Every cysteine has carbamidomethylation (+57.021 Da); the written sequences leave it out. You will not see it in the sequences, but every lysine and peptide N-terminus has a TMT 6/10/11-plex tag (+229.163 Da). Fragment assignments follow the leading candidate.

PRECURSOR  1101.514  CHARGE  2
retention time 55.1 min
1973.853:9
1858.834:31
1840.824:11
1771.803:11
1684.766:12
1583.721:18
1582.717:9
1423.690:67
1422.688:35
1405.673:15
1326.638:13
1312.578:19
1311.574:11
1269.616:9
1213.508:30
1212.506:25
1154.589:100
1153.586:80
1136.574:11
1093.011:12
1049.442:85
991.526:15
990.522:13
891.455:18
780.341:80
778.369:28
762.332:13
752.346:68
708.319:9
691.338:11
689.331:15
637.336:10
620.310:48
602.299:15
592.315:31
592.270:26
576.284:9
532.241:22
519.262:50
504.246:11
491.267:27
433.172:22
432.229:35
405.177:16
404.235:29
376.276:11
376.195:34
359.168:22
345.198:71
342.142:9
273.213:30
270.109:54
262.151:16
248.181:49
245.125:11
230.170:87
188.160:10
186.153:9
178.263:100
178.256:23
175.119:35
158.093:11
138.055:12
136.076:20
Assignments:
mz,ion
175.12,y1
262.15,y2
376.20,y3
592.27,y5
691.34,y6
778.37,y7
891.46,y8
990.52,y9
1153.59,y10
1422.69,y13
1582.72,y14
345.20,b1
432.23,b2
519.26,b3
620.31,b4
780.34,b5
1049.44,b8
1212.51,b9
1311.57,b10
158.09,y1-NH3
245.13,y2-NH3
359.17,y3-NH3
1405.67,y13-NH3
602.30,b4-H2O
762.33,b5-H2O
404.24,a2
491.27,a3
592.32,a4
752.35,a5
270.11,PGD internal
433.17,PGDY internal
532.24,PGDYV internal
136.08,imm(Y)
230.17,intact tag
991.53,y9 iso1
1154.59,y10 iso1
1213.51,b9 iso1
1583.72,y14 iso1
Best candidate: DSSTCPGDYVLSVSENSR
Estimated probability: 99%
Calculated mass: 2201.0109 Da; Intensity explained: 71%; Source protein: Crk-like protein (Crkl, G3HFZ9); Taxon: Cricetulus griseus; Stretches of unproven order: P6-D8, S14-E15

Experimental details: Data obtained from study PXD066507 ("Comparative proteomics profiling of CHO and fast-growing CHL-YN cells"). Derived from Cricetulus griseus. Sample conditions: tmt channels: CHO-K1-IgG cells, CHL-YN-IgG cells, lung tissue (triplicates); fraction: 24. The sample was digested using trypsin. The instrument in this experiment was Orbitrap Fusion Lumos; ions were fragmented by HCD.